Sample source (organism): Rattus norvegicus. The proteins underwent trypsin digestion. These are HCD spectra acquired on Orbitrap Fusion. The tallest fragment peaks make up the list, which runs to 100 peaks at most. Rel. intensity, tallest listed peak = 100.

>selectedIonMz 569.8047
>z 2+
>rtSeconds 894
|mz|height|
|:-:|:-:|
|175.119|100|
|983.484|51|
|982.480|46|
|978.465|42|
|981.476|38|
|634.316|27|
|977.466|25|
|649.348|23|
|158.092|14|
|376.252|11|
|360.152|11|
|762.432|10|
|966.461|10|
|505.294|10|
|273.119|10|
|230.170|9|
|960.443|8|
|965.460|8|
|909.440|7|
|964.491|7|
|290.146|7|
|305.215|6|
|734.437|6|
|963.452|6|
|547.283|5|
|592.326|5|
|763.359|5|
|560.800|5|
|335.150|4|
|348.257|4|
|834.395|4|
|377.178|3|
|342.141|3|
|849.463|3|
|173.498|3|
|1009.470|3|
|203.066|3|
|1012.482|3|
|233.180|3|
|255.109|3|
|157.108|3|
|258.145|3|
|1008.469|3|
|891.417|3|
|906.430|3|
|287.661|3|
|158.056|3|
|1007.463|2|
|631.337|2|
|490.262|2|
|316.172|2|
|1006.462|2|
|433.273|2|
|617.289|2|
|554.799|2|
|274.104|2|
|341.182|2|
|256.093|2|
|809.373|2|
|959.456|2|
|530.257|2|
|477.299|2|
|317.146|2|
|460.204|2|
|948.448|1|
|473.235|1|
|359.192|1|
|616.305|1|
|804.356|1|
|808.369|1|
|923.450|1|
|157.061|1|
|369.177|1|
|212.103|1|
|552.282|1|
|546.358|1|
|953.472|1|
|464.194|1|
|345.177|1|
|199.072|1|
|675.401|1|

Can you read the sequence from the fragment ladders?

Charge 2+ and m/z 569.8047 put the neutral mass of the precursor at 1137.595 Da.

y ions: C-terminus first, starting mass water plus a proton (19.018):
y1 175.119: +156.101 = R
y2 290.146: +115.027 = D
y3 377.178: +87.032 = S
y4 490.262: +113.084 = L/I
y5 547.283: +57.021 = G
y6 634.316: +87.033 = S
y7 763.359: +129.043 = E
How far from the last y ion to MH+? 375.24 = A with the terminal +304.21

The b ions, taken from the N-terminus, build up from a proton (1.007):
b1 376.252: +375.245 = A with the terminal +304.21
b2 505.294: +129.042 = E
b3 592.326: +87.032 = S
b4 649.348: +57.022 = G
b5 762.432: +113.084 = L/I
b6 849.463: +87.031 = S
b7 964.491: +115.028 = D
(MH+ - H2O) less the final b ion: 156.10 = R

The peptide in the match is (tmtpro)-AESGLSDR, at 1137.595 Da by calculation. Telling L from I takes more than these masses.

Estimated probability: 99%
Fragment ions:
m/z 175.119: y1
m/z 634.316: y6
m/z 649.348: b4
m/z 158.092: y1-NH3
m/z 376.252: b1
m/z 360.152: y3-NH3
m/z 762.432: b5
m/z 505.294: b2
m/z 273.119: y2-NH3
m/z 964.491: b7
m/z 290.146: y2
m/z 305.215: whole tag
m/z 734.437: a5
m/z 547.283: y5
m/z 592.326: b3
m/z 763.359: y7
m/z 560.800: parent-H2O²⁺
m/z 348.257: a1
m/z 377.178: y3
m/z 849.463: b6
m/z 203.066: int SD
m/z 157.108: y1-H2O
m/z 258.145: int SGL
m/z 631.337: b4-H2O
m/z 490.262: y4
m/z 617.289: y6-NH3
m/z 274.104: int ESG
m/z 256.093: int ESG-H2O
m/z 530.257: y5-NH3
m/z 477.299: a2
m/z 473.235: y4-NH3
m/z 616.305: y6-H2O
m/z 345.177: int SGLS